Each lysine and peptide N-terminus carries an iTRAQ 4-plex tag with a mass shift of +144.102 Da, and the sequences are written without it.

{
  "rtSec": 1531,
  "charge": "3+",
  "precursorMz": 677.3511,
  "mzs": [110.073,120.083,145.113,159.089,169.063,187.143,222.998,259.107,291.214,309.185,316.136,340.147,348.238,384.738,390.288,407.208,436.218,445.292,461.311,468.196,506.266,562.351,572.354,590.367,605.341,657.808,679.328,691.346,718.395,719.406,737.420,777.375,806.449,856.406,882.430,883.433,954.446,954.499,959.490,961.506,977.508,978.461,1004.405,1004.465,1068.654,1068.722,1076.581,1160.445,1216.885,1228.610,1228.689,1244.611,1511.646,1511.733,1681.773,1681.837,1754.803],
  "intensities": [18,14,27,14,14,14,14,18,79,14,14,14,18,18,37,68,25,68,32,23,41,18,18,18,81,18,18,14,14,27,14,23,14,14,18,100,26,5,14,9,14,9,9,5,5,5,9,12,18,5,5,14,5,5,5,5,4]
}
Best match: FDVVYDAVGNSEEAVK
Estimated probability: 0.99
PTMs: only the fixed ones
Chemical formula: C85[13C]6H140N20[15N]2O30
Monoisotopic mass: 2029.0248 Da
Backbone bonds with an ion: 12 of 15
Source protein: Alcohol dehydrogenase superfamily, zinc-type (COLO4_28957, A0A1R3HHG3)
Location: 225-240
Measured neutral mass: 2029.031 Da
Peak identities: F immonium 120.083 | tag ion 145.113 | internal GNS 259.107 | y1 291.214 | y2 390.288 | b2 407.208 | y3 461.311 | b3 506.266 | y4-H2O 572.354 | y4 590.367 | b4 605.341 | y5 719.406 | y6 806.449 | b6 883.433 | b7 954.446 | y8-H2O 959.490 | y8 977.508 | y9 1076.581 | y11-H2O 1244.611

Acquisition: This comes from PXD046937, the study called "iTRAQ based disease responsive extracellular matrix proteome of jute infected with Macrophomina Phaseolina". The sample comes from Corchorus olitorius. Sample details: run type: fraction series; material: seedling extracellular matrix; extract: CaCl2-extracted cell wall proteins; itraq mix: uninfected control (114), Macrophomina phaseolina infected 24 h (115), 48 h (116), 96 h (117); fraction: SCX fraction 6. The protease here was trypsin. Measured on TripleTOF 6600.